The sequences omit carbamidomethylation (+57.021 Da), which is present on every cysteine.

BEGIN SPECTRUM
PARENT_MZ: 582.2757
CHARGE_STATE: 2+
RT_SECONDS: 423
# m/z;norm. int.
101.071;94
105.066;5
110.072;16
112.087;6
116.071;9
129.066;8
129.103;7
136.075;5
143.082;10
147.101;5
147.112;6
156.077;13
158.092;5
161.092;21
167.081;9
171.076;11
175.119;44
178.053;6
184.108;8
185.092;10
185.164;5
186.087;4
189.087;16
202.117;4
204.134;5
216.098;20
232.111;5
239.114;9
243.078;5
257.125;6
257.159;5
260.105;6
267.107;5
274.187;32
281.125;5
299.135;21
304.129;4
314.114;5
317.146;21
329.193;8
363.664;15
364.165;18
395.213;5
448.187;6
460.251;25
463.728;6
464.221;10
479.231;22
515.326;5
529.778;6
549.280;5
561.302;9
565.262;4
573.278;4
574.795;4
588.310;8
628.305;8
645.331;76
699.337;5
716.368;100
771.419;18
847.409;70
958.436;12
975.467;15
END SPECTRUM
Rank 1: TSQMAGQGEVR (90%)
Modifications: none
Elemental formula: C45H78N16O18S
Explained intensity: 71%
Bonds covered: 8 of 10
Fragment assignments:
101.071: imm Q
112.087: imm R-NH3
129.066: int(AG)
158.092: y1-NH3
161.092: a2
171.076: b2-H2O
175.119: y1
186.087: int(GQ)
189.087: b2
216.098: int(SQ)
232.111: int(QM-CO)
257.125: int(AGQ)
257.159: y2-NH3
260.105: int(QM)
274.187: y2
299.135: b3-H2O
317.146: b3
448.187: b4
460.251: y4
479.231: y9-H2O++
588.310: y5
628.305: y6-NH3
645.331: y6
699.337: y7-NH3
716.368: y7
847.409: y8
958.436: y9-NH3
975.467: y9

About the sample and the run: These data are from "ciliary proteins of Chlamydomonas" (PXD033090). Sample origin: Chlamydomonas reinhardtii. Recorded for this sample: strain: 21gr (CC-1690, mt+); genotype: wild type; material: cilia. The protease here was trypsin. Instrument = Q Exactive HF; fragmentation = HCD.